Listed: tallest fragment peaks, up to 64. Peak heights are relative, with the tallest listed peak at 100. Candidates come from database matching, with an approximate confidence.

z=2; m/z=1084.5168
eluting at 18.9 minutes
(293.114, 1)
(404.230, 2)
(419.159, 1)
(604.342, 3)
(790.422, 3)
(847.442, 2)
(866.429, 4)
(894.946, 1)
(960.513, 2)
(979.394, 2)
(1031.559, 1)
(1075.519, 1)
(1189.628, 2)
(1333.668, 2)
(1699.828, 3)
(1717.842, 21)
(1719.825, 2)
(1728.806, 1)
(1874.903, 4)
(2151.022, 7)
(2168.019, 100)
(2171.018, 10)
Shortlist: unassigned
Neutral mass: 2167.019 Da

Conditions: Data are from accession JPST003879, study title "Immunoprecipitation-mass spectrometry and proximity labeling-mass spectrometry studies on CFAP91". The sample was prepared from Mus musculus. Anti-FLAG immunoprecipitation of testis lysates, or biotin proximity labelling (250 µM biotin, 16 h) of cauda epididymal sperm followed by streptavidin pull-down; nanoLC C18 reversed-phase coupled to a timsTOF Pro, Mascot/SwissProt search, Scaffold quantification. Experimental condition: method: nanoLC-MS/MS, timsTOF Pro. The sample was digested using trypsin.